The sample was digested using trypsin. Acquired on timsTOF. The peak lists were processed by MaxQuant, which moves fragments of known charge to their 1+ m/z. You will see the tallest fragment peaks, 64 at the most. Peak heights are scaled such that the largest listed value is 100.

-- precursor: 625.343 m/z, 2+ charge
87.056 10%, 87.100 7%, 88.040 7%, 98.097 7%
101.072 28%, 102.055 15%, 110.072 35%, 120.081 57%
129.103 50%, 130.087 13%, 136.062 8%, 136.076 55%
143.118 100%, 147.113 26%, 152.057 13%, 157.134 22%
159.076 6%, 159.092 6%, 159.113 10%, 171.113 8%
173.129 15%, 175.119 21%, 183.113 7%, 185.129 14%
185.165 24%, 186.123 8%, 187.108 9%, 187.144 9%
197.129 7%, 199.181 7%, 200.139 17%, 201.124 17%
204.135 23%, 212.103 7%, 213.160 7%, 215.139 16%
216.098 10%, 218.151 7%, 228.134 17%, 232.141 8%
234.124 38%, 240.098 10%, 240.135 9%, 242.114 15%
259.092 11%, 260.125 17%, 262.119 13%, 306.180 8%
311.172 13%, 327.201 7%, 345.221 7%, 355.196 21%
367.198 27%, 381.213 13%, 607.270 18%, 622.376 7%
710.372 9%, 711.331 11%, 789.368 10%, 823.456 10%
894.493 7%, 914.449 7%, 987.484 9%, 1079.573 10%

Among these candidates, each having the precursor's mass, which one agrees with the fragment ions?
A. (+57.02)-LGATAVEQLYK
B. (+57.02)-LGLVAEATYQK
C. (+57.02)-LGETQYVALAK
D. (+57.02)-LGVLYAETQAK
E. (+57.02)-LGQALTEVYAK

Answer E: (+57.02)-LGQALTEVYAK. Looking at matched b and y ions, we get 4 for A, 4 for B, 5 for C, 6 for D and 9 for E.

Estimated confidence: 85%
Fragment annotation: y1 147.113, y2 218.151, y3 381.213, y6 710.372, y7 823.456, y8 894.493, y10 1079.573, b1 171.113, b2 228.134, y1-H2O 129.103, y1-NH3 130.087, y2-NH3 201.124, a1 143.118, a2 200.139, immonium Q 101.072, immonium E 102.055, immonium Y 136.076